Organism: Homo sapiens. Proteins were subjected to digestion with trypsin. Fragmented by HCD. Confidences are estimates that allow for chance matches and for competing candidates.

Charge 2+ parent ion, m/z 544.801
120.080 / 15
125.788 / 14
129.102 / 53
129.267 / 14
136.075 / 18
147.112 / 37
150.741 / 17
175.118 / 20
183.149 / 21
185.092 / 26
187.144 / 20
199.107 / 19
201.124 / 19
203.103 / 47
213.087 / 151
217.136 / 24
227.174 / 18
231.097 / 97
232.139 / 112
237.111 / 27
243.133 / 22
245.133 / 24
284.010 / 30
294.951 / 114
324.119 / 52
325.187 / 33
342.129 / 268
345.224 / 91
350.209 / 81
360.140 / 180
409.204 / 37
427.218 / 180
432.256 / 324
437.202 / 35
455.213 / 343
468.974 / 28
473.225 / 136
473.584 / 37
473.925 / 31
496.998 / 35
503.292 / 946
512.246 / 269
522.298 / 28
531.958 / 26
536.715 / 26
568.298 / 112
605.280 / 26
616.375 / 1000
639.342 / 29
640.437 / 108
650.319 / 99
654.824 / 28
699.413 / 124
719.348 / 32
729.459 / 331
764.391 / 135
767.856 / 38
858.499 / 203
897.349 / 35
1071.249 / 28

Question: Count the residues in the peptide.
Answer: It contains 10 residues.

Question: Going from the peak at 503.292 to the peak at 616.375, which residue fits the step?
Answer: For a gap of 113.083, the match is leucine or isoleucine (L/I), with residue mass 113.084.

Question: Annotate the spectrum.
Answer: 175.118 -> y(1), 232.139 -> y(2), 345.224 -> y(3), 432.256 -> y(4), 503.292 -> y(5), 616.375 -> y(6), 729.459 -> y(7), 858.499 -> y(8), 231.097 -> b(2), 360.140 -> b(3), 473.225 -> b(4), 213.087 -> b(2)-H2O, 342.129 -> b(3)-H2O, 455.213 -> b(4)-H2O, 568.298 -> b(5)-H2O, 203.103 -> a(2), 201.124 -> SI internal, 227.174 -> II internal, 243.133 -> Q(+0.98)I internal

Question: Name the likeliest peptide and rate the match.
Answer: ETQ(+0.98)IIASIGR
Conf.: almost certain, 99%

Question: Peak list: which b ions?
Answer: b2, b3 and b4.

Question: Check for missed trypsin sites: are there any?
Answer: None were missed.

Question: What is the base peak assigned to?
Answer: The signal at m/z 616.375 is annotated y(6): the last 6 residues (IASIGR), charge 1+.